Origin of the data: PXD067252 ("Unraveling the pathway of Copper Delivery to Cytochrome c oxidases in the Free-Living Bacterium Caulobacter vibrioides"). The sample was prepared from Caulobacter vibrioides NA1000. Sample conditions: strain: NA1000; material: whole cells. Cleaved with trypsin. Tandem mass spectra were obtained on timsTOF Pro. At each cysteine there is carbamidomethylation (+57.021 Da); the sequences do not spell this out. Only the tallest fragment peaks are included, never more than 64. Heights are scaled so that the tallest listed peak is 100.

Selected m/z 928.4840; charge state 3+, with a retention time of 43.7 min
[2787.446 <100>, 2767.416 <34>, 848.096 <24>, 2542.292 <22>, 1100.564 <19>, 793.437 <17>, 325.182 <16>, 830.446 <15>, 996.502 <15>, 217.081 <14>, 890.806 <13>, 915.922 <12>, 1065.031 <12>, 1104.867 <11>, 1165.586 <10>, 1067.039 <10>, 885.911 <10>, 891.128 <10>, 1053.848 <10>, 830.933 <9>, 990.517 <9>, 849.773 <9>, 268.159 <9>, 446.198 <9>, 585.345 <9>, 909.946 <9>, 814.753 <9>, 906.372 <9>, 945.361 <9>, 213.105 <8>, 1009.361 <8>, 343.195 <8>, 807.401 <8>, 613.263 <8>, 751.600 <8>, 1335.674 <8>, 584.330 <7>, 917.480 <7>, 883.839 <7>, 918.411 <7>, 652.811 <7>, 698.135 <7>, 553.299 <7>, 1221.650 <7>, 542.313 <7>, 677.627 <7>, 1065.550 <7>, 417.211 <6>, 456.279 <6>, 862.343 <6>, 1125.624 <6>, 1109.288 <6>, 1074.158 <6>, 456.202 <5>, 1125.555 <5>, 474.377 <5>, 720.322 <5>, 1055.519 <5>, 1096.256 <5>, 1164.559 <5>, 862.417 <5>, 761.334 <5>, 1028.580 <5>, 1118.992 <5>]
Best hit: IQTLGAAHGFEPSIRPEVMQFLADR
Confidence: high
Other possibilities: none
Intensity explained: 22%
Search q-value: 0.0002
From protein: Chromosomal replication initiator protein DnaA (dnaA, B8GWW5)
Organism: Caulobacter vibrioides
Measured neutral mass: 2782.430 Da
Order taken from the database: G5-A6, G9-E11, P12-R25
Explained peaks:
- 848.096: y_23+++
- 2542.292: y_23
- 1100.564: y_19++
- 325.182: b_3-H2O
- 996.502: y_17++
- 1065.031: y_18++
- 343.195: b_3
- 1335.674: y_24++
- 584.330: b_6
- 456.279: b_4
- 1125.555: b_11
- 1164.559: y_21++
- 862.417: y_7-H2O